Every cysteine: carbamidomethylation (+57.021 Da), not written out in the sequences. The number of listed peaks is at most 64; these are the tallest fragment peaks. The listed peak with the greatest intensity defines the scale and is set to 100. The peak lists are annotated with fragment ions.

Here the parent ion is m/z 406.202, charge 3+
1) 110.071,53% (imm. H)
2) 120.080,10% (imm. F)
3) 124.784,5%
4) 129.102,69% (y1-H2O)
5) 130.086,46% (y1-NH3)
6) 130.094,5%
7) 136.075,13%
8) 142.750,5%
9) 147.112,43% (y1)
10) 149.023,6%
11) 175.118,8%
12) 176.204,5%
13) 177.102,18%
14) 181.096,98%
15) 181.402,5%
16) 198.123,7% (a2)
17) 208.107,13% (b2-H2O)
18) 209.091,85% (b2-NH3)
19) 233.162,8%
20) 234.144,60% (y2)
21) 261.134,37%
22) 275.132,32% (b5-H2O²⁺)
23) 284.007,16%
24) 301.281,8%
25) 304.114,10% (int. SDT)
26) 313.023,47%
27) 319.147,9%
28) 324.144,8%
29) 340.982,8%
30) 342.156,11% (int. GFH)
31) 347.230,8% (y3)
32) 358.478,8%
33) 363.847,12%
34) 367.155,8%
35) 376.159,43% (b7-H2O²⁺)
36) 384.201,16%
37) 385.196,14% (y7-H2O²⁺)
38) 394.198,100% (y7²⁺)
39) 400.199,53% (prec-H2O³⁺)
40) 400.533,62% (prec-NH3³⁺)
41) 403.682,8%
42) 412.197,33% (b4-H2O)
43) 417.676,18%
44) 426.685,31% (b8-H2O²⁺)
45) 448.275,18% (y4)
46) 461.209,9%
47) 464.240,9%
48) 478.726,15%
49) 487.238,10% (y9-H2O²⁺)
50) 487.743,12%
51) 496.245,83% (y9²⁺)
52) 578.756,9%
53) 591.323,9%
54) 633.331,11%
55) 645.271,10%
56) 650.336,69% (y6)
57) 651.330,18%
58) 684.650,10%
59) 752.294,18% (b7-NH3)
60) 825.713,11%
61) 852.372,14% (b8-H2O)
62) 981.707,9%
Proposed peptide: QPGFHSDTLSK, 99%
Elemental formula: C53H81N15O18
Monoisotopic mass: 1215.5884 Da
Bond coverage: 7 of 10
Source protein: YTH domain-containing family protein 1 (YTHDF1, Q9BYJ9)
Position in protein: 166-176
Taxon: Homo sapiens
Observed mass: 1215.584 Da
Residues whose order the peaks leave open: Q1-P2, G3-F4, S6-D7

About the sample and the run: Material from Homo sapiens was analysed. How were the ions fragmented? By HCD.